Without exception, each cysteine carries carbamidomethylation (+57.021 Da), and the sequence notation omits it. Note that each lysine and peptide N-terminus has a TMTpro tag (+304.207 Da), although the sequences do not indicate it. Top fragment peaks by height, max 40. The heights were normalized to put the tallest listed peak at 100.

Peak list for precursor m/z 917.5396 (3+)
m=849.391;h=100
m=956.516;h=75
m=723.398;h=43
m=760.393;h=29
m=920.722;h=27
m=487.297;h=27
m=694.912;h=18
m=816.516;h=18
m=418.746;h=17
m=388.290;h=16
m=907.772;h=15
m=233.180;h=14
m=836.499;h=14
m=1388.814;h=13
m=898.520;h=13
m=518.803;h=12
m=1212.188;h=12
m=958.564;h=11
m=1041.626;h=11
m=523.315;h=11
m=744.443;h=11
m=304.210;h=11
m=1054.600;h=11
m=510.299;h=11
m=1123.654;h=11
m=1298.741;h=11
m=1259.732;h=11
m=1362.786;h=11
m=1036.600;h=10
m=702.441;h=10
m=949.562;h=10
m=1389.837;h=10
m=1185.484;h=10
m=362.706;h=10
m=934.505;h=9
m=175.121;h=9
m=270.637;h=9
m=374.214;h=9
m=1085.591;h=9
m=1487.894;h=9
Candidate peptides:
  AFEALLSNIVKPVASDIQAR	99%
Modified residues: only the fixed ones | Elemental formula: C112[13C]14H210N28[15N]4O35 | Calculated mass: 2749.5987 Da | Precursor mass error: -0.6 ppm | Share of listed intensity explained: 44% | Cleavages seen: 11 of 19 | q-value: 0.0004 | Protein match: Fibronectin type-III domain-containing protein 3A (FNDC3A, Q9Y2H6) | Location: 261-280 | Species: Homo sapiens | Measured neutral mass: 2749.597 Da | Order taken from the database: A1-F2, E3-A4, N8-I9, P12-V13, A14-D16, Q18-A19
Fragment annotation: y1 at 175.121, y3 at 374.214, y4 at 487.297, b2 at 523.315, y10 2+ at 694.912, b4 at 723.398, y11 2+ at 744.443, y7 at 760.393, b6 at 949.562, y9 at 956.516, b7 at 1036.600, y17-NH3 2+ at 1041.626, b16-H2O 2+ at 1123.654, b10 at 1362.786, y10 at 1388.814, y11 at 1487.894

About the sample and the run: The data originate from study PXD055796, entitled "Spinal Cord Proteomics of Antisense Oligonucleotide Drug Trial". Organism: Homo sapiens. Conditions of this sample: run type: fraction series; material: spinal cord tissue; extract: high-pH reversed-phase peptide fraction; fraction: 49. Digest: trypsin. The instrument in this experiment was Orbitrap Astral; ions were fragmented by HCD.